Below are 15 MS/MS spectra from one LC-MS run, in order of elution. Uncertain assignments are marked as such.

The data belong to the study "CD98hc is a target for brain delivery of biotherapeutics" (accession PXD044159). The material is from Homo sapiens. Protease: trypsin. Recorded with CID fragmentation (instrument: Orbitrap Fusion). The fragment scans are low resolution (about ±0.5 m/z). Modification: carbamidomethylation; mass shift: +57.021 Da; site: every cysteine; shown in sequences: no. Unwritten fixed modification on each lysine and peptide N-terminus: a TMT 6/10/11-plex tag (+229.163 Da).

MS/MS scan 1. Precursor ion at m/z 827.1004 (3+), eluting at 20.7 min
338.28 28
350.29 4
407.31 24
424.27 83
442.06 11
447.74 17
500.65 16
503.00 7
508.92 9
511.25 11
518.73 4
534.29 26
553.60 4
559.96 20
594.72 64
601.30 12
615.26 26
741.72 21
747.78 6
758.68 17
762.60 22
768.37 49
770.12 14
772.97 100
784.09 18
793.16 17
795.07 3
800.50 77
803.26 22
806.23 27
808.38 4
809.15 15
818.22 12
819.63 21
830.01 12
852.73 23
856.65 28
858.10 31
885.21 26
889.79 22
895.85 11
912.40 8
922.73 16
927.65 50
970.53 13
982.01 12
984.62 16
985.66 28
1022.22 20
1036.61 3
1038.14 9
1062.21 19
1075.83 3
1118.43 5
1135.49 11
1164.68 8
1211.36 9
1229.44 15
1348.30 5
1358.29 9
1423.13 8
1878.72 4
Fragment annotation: no assignments
Proposed peptide: no peptide assigned
Measured neutral mass: 2478.279 Da

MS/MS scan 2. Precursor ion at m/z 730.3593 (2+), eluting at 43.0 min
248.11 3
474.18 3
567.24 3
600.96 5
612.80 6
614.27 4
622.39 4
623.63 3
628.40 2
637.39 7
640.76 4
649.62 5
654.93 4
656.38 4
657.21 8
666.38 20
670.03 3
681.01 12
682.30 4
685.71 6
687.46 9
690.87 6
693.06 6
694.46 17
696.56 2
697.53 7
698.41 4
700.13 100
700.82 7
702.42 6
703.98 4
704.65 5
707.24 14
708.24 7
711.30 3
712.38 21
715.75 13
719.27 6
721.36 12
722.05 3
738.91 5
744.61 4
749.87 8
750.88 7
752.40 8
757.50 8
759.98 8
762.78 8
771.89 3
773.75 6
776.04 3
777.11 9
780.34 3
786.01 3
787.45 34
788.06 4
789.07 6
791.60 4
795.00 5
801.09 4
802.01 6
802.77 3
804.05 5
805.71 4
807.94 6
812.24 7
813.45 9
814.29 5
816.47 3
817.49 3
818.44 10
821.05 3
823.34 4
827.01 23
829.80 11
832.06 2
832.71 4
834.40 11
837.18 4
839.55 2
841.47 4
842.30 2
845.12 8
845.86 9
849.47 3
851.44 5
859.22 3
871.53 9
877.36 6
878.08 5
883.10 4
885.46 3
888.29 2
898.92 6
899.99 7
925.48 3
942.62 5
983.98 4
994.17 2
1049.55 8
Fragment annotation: no assignments
Proposed peptide: no peptide assigned
Measured neutral mass: 1458.704 Da

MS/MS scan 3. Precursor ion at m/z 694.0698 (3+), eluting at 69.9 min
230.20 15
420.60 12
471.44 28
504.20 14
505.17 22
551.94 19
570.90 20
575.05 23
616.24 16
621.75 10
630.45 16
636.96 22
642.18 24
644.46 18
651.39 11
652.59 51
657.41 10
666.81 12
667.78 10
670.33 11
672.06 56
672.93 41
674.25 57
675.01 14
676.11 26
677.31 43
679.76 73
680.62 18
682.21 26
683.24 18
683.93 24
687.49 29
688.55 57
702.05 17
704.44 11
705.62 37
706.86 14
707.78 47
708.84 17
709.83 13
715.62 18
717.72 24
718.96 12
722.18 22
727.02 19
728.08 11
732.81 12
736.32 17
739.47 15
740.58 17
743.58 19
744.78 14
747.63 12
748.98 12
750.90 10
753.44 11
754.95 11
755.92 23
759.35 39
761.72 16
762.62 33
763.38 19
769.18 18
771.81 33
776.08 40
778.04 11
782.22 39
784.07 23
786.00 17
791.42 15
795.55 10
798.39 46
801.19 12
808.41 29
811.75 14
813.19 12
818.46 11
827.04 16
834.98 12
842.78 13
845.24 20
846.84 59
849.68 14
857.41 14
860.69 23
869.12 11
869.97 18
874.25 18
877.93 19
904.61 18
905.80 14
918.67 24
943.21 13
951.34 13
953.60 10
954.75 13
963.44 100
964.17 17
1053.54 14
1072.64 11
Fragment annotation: no assignments
Proposed peptide: none found
Measured neutral mass: 2079.188 Da

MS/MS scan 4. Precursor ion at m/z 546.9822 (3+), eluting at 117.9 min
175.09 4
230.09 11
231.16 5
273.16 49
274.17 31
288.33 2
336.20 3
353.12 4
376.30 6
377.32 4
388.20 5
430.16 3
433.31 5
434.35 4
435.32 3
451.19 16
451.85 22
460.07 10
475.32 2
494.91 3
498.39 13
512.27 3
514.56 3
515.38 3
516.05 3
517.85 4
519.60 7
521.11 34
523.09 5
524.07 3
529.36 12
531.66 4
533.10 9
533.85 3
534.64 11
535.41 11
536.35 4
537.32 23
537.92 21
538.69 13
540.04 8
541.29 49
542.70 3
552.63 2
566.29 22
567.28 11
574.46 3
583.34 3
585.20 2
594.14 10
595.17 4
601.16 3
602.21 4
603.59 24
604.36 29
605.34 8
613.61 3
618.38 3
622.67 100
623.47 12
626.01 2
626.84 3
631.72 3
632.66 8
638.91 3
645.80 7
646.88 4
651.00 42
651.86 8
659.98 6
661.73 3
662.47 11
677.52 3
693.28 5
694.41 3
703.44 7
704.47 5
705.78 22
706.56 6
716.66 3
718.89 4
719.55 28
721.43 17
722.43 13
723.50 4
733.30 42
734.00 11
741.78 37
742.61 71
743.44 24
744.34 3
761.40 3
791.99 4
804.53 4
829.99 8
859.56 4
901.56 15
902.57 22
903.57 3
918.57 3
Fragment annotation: {"175.09": "y1 +R", "566.29": "y4 +PFF", "918.57": "y7 +PVR", "460.07": "y7++", "388.20": "b2 +SA", "721.43": "b5 +FSV", "537.32": "b8++ +PVR", "733.30": "b11++ +PFF", "901.56": "y7-NH3", "604.36": "b4-H2O", "541.29": "prec-H2O+++", "605.34": "b4-H2O iso1"}
Proposed peptide: SAFSVPVRPFFR (probable)
Measured neutral mass: 1637.925 Da; Order not shown by the fragments: S1-A2, F3-V5, P6-R8, P9-F11

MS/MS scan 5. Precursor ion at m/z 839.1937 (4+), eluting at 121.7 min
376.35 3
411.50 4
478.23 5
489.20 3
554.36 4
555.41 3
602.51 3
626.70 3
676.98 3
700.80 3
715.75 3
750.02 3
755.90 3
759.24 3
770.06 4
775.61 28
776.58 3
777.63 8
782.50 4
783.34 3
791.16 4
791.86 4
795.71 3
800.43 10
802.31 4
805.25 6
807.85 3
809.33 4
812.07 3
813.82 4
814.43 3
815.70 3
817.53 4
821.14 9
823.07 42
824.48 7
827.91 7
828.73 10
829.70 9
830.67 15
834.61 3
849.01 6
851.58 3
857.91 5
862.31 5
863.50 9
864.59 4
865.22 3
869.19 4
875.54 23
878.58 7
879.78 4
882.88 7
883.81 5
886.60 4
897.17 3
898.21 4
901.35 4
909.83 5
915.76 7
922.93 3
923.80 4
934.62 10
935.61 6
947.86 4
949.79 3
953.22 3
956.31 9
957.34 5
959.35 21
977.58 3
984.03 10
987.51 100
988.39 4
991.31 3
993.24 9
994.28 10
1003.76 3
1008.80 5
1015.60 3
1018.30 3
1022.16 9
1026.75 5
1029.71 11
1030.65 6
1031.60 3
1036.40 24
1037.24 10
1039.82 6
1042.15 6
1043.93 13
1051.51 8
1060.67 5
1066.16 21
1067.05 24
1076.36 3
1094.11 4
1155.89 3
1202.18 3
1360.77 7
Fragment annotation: no assignments
Proposed peptide: not identified
Measured neutral mass: 3352.746 Da

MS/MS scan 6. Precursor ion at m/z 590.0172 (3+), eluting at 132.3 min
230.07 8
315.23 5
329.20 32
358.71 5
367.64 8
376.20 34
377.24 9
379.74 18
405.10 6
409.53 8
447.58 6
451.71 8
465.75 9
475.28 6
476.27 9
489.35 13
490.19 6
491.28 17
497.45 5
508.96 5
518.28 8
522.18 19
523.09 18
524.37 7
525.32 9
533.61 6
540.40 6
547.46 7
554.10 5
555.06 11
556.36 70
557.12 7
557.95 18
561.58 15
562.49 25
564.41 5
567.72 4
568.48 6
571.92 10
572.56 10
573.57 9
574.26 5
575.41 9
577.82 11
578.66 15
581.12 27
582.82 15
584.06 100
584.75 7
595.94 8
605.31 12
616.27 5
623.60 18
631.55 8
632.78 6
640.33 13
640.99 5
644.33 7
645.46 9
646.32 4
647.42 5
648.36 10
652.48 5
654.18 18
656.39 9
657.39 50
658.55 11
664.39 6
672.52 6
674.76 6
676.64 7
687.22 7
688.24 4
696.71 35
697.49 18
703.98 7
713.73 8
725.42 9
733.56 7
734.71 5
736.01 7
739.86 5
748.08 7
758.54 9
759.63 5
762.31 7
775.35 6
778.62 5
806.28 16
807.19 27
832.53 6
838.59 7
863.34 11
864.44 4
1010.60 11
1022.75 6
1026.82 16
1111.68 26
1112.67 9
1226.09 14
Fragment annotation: no assignments
Proposed peptide: no reliable match
Measured neutral mass: 1767.030 Da

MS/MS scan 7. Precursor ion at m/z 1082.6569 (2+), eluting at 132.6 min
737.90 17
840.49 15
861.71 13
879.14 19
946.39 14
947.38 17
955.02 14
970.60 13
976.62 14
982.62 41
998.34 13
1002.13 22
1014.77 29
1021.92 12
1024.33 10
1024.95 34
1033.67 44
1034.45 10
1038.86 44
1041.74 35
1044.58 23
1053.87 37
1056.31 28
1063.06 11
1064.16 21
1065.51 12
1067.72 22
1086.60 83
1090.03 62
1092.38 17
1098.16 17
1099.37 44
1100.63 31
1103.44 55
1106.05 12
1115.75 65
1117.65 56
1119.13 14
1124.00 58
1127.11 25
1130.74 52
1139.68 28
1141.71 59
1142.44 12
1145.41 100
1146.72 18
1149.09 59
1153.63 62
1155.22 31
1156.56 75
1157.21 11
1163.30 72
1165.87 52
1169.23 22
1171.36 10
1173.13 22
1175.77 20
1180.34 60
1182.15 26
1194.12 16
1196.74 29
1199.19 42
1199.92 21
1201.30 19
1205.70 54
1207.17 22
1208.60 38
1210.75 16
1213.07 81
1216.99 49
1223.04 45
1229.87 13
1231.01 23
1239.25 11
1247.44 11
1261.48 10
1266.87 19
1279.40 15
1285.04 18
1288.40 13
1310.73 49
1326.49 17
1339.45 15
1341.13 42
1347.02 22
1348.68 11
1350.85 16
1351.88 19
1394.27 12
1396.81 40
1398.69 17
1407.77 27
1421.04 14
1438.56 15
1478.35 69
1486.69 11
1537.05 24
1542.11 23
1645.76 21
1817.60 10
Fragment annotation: no assignments
Proposed peptide: unknown
Measured neutral mass: 2163.299 Da

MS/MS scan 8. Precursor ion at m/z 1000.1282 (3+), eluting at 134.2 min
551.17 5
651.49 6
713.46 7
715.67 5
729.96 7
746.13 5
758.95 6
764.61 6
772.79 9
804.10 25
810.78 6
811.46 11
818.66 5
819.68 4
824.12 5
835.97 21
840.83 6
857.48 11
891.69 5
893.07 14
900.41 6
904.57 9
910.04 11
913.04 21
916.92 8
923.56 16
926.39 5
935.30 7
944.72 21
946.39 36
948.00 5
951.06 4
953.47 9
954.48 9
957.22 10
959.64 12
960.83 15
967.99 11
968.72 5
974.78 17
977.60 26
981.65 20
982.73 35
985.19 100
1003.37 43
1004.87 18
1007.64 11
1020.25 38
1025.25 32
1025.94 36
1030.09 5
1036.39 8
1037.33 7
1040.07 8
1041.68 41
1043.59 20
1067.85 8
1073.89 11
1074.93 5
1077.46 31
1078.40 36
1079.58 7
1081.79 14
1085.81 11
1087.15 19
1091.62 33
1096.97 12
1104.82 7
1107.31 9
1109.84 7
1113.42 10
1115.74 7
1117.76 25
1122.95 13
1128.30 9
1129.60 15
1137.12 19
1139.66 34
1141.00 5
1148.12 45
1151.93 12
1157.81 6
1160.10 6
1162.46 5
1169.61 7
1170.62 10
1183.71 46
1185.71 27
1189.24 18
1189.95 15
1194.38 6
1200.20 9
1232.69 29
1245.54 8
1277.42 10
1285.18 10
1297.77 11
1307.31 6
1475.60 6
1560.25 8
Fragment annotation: no assignments
Proposed peptide: unassigned
Measured neutral mass: 2997.363 Da

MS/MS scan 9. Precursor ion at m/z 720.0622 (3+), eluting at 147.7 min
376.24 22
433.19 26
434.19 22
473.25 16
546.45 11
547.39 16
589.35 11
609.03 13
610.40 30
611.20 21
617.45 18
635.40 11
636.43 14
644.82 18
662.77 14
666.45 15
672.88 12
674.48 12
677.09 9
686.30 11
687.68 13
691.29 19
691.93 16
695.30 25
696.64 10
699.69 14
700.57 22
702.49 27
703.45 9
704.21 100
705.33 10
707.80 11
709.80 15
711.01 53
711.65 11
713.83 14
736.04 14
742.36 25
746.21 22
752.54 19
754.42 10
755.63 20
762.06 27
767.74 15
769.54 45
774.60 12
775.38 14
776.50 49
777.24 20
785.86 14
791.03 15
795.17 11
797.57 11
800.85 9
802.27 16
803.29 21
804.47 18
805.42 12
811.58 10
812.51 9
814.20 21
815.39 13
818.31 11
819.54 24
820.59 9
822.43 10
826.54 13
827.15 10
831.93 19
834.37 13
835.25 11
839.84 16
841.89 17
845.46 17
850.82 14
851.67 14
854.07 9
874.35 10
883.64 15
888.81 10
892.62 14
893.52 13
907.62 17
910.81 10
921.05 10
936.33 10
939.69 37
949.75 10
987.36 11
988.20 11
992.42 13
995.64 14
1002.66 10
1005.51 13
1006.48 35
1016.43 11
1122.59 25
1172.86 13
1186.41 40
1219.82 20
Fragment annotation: no assignments
Proposed peptide: no reliable match
Measured neutral mass: 2157.165 Da

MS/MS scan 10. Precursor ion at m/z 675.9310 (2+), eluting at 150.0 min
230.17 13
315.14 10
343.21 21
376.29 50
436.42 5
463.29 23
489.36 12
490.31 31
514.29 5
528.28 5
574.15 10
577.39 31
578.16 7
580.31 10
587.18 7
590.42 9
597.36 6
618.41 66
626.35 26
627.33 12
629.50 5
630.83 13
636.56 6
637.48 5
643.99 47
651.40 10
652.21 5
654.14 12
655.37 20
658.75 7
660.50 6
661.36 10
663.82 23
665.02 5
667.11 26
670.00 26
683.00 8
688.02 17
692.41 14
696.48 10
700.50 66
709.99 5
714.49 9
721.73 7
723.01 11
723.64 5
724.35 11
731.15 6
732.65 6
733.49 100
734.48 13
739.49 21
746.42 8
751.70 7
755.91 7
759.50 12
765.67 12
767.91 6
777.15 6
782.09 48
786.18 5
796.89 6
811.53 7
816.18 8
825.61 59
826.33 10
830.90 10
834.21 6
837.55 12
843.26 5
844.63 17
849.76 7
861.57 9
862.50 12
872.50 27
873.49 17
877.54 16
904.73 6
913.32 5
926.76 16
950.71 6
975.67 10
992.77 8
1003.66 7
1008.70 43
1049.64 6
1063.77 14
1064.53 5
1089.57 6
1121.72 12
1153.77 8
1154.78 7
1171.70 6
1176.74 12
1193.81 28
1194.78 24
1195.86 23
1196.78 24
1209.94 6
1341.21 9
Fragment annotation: {"376.29": "y1 +K", "489.36": "y2 +L", "636.56": "y3 +F", "733.49": "y4 +P", "861.57": "y5 +Q", "1008.70": "y6 +F", "343.21": "b1 +L", "490.31": "b2 +F", "618.41": "b3 +Q", "862.50": "b5 +PF", "975.67": "b6 +L", "590.42": "a3", "667.11": "prec-H2O++", "734.48": "y4 iso1"}
Proposed peptide: LFQPFLK (uncertain); or IFQPFLK (uncertain)
The sequence fits with Ile and with Leu.
Measured neutral mass: 1349.847 Da

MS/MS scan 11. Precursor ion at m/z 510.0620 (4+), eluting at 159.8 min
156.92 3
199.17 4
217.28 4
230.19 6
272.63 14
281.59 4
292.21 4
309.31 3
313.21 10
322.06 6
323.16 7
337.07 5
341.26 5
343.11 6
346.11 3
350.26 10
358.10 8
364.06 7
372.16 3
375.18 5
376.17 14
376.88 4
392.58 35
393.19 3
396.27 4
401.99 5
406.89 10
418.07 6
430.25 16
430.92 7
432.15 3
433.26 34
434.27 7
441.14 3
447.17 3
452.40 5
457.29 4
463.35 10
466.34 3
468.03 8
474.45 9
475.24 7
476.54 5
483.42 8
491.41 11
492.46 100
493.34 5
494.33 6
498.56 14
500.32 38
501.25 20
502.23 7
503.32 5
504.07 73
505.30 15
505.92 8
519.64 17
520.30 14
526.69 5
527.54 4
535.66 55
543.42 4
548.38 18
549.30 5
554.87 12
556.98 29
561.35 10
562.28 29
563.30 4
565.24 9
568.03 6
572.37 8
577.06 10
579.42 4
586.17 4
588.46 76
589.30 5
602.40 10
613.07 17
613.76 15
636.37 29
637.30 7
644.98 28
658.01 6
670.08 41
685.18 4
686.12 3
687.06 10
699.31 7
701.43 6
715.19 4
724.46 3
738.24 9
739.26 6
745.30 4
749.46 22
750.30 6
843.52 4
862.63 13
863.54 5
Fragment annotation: {"376.17": "y1 +K", "463.35": "y2 +S", "562.28": "y3 +V", "556.98": "y8++", "613.76": "y9++ +L", "670.08": "y10++ +I", "350.26": "b4++", "406.89": "b5++ +I", "505.92": "prec-H2O++++", "563.30": "y3 iso1"}
Proposed peptide: ERLAILGIHNEVSK (outside chance)
Measured neutral mass: 2036.219 Da

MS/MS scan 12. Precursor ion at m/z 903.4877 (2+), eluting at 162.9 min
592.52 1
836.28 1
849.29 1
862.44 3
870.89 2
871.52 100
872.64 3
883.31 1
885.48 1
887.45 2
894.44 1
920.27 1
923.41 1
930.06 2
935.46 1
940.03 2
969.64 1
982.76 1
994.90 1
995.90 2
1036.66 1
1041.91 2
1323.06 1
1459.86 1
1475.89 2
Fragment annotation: no assignments
Proposed peptide: TFSSSALLM[+15.9949]YLATR (probable)
Measured neutral mass: 1804.961 Da; Order not shown by the fragments: T1-R14

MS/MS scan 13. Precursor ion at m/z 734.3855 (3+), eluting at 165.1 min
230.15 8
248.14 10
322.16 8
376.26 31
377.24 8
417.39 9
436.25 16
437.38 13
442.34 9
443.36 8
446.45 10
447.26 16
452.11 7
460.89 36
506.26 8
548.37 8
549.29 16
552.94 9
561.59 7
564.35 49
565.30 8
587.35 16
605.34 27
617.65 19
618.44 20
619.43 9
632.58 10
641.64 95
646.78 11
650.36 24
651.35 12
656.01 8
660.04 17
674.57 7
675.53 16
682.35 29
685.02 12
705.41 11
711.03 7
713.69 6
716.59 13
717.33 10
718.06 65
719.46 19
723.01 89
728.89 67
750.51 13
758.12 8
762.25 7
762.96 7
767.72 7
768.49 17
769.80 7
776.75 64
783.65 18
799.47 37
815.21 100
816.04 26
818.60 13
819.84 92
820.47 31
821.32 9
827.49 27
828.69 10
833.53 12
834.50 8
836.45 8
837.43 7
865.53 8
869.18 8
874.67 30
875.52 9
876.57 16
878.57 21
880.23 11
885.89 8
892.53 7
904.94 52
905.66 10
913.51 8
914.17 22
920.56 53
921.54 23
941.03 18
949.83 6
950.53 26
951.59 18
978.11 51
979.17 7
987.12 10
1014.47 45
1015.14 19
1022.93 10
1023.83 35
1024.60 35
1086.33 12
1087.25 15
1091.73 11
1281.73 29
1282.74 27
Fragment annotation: {"376.26": "y1 +K", "605.34": "y3 +DN", "719.46": "y4 +N", "833.53": "y6 +GG", "417.39": "y6++", "920.56": "y7 +S", "460.89": "y7++", "552.94": "y9++ +LA", "549.29": "b7++", "1281.73": "b9 +LA", "641.64": "b9++", "685.02": "b10++ +S", "713.69": "b11++ +G", "913.51": "b15++", "632.58": "b9-H2O++", "587.35": "y3-H2O or b3-NH3", "377.24": "y1 iso1", "834.50": "y6 iso1", "921.54": "y7 iso1", "1282.74": "b9 iso1"}
Proposed peptide: WSTDHQLLASGGNDNK (uncertain)
Measured neutral mass: 2200.135 Da

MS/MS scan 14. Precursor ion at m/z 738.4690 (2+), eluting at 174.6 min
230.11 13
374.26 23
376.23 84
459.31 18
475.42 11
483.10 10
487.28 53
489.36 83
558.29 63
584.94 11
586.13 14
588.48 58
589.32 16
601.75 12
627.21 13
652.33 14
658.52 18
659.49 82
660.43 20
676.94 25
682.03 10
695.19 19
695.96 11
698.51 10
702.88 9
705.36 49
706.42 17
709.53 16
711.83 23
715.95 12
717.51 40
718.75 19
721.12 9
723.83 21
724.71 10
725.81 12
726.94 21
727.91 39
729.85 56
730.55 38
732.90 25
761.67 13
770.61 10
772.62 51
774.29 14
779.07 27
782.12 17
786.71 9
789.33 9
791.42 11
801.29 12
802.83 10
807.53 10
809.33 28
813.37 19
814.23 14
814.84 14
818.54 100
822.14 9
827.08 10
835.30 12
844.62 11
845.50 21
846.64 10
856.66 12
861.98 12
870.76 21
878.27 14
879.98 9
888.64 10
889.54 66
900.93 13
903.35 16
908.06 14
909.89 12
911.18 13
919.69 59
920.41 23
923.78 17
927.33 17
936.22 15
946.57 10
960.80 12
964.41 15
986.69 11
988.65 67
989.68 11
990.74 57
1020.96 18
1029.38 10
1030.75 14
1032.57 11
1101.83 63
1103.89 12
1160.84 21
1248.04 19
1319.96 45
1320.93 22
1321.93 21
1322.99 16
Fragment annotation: no assignments
Proposed peptide: unassigned
Measured neutral mass: 1474.923 Da

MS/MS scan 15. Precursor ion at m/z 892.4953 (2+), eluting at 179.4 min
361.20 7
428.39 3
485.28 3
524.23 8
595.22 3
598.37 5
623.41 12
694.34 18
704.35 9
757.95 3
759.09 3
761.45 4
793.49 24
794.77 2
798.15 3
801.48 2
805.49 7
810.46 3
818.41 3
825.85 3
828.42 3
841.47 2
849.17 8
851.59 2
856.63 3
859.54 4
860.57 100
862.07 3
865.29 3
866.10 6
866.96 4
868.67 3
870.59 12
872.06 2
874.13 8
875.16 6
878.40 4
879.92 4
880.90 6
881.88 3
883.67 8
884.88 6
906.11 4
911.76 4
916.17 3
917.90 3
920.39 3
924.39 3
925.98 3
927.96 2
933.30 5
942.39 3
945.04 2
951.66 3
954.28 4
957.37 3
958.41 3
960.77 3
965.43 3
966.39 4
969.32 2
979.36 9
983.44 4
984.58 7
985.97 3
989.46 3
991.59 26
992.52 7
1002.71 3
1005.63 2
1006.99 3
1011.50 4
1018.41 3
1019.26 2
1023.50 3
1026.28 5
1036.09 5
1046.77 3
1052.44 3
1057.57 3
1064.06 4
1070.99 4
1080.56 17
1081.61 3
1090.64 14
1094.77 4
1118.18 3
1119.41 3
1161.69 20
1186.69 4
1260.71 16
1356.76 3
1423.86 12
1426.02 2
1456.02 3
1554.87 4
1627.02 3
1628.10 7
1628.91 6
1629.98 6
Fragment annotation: {"704.35": "y6", "805.49": "y7 +T", "991.59": "y8 +W", "1090.64": "y9 +V", "1161.69": "y10 +A", "1260.71": "y11 +V", "1423.86": "y12 +Y", "361.20": "b1 +M", "524.23": "b2 +Y", "623.41": "b3 +V", "694.34": "b4 +A", "793.49": "b5 +V", "979.36": "b6 +W", "1080.56": "b7 +T", "883.67": "prec-H2O++", "992.52": "y8 iso1", "1081.61": "b7 iso1"}
Proposed peptide: MYVAVWTPYGVLR (probable)
Measured neutral mass: 1782.976 Da; Order not shown by the fragments: P8-R13